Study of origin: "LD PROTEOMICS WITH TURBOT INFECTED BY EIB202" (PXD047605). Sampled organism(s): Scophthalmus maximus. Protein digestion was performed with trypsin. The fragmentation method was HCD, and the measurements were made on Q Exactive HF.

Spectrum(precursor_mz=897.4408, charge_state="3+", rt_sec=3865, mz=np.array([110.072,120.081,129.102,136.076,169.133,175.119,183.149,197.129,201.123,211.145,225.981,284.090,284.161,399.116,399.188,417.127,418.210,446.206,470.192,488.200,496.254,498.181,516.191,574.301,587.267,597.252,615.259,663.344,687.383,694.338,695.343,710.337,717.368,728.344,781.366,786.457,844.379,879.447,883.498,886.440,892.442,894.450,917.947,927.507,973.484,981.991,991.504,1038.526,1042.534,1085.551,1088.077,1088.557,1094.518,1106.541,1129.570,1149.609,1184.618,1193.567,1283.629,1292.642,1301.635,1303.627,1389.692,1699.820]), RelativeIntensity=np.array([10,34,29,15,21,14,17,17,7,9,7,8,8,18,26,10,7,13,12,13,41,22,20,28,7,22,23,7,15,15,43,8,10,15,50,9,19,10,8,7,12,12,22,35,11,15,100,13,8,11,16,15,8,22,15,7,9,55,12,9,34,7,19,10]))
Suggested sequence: EGDDVVLKPGSGFPVSDPISSVM[+15.9949]WR
Est. probability: 99%
Theoretical neutral mass: 2689.3058 Da
Bonds covered: 14 of 24
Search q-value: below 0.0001
Protein's organism: Scophthalmus maximus
Fragment annotation: 175.119 is y1; 694.338 is y5; 781.366 is y6; 894.450 is y7; 991.504 is y8; 496.254 is y8++; 1106.541 is y9; 1193.567 is y10; 1292.642 is y11; 1389.692 is y12; 695.343 is y12++; 917.947 is y17++; 981.991 is y18++; 1038.526 is y19++; 1088.077 is y20++; 417.127 is b4; 516.191 is b5; 615.259 is b6; 728.344 is b7; 1301.635 is b13; 1699.820 is b17; 717.368 is y6-CH4SO; 927.507 is y8-CH4SO; 973.484 is y8-H2O; 1042.534 is y9-CH4SO; 1129.570 is y10-CH4SO; 663.344 is y12-CH4SO++; 284.090 is b3-H2O; 399.116 is b4-H2O; 498.181 is b5-H2O; 597.252 is b6-H2O; 710.337 is b7-H2O; 1283.629 is b13-H2O; 488.200 is a5; 587.267 is a6; 169.133 is PV-CO internal; 183.149 is PI-CO internal; 197.129 is PV internal; 201.123 is IS internal; 211.145 is PI internal; 284.161 is PVS internal; 399.188 is PVSD internal; 446.206 is PGSGF internal; 120.081 is immonium F